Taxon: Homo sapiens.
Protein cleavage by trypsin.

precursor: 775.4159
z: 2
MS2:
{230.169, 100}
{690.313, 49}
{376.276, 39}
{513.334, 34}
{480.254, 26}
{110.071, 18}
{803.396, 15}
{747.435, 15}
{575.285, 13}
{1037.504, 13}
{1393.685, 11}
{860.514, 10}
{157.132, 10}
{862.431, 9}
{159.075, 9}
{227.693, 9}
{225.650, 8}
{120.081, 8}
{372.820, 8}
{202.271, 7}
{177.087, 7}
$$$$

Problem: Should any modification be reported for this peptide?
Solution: Yes. Mods: a TMT 6/10/11-plex tag on the N-terminus and a TMT 6/10/11-plex tag on K9.

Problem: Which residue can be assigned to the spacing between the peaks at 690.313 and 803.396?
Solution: Here the gap is 113.083, a match for leucine or isoleucine (L/I) with its residue mass of 113.084.

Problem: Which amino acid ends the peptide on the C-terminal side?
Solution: Lysine, i.e. K.

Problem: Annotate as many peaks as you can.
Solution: 376.276 is y_1, 513.334 is y_2, 747.435 is y_4, 860.514 is y_5, 575.285 is b_3, 690.313 is b_4, 803.396 is b_5, 1037.504 is b_7, 110.071 is imm(H), 120.081 is imm(F), 230.169 is tag ion

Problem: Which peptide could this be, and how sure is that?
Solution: [+229.1629]-TEDDLSFHK[+229.1629]
Confidence: near certain

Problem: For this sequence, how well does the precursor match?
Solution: Calculated m/z 775.4168 implies an error of -1.1 ppm.

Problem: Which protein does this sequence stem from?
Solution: Tyrosine-protein kinase Fyn (FYN, P06241), residues 97 to 105.

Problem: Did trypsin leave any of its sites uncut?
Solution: None present.

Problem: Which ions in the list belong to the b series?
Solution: b3, b4, b5 and b7.